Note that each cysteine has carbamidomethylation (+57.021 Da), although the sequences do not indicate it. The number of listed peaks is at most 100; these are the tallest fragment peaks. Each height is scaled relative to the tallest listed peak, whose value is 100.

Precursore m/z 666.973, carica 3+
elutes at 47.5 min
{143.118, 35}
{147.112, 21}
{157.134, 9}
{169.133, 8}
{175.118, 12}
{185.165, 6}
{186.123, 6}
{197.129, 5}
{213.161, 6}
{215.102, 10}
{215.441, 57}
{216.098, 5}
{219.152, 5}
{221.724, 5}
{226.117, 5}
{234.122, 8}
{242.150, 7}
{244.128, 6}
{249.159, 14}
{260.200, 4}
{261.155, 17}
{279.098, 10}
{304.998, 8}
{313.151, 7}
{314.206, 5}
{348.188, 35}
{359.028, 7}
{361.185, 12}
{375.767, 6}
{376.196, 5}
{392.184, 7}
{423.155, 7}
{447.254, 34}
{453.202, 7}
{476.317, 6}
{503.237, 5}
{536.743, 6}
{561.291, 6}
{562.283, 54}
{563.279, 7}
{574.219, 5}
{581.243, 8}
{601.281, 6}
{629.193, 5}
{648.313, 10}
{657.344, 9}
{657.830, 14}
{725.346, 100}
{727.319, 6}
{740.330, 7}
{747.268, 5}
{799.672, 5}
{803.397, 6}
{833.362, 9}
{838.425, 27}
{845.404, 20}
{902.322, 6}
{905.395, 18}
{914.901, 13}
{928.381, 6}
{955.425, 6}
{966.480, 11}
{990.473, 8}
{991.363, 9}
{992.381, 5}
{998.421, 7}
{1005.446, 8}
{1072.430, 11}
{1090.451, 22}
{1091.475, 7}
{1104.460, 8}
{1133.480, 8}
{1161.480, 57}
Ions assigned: 147.112 = y1 +K, 261.155 = y2 +N, 348.188 = y3 +S, 447.254 = y4 +V, 562.283 = y5 +D, 725.346 = y6 +Y, 838.425 = y7 +I, 966.480 = y9 +GA, 740.330 = y14++, 833.362 = y16++ +GE, 914.901 = y17++ +Y, 1090.451 = b11, 1161.480 = b12 +A, 581.243 = b12++, 244.128 = y2-NH3, 928.381 = b9-H2O, 1072.430 = b11-H2O, 143.118 = a2, 1133.480 = a12, 215.102 = internal DV, 216.098 = internal SGA, 242.150 = internal GAI, 279.098 = internal YD, 392.184 = internal IYD
Interpretation: GLYGEHSDSSGAIYDVSNK
How sure: 99%
Other contenders: none found
PTMs: none
Formula: C85H127N23O33
Intensity explained: 55%
Bond coverage: 12 of 18
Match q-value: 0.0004
Precursor neutral mass: 1997.897 Da

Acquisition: Proteins were subjected to digestion with trypsin. The mass spectrometer used was Q Exactive HF-X, with HCD as the fragmentation method.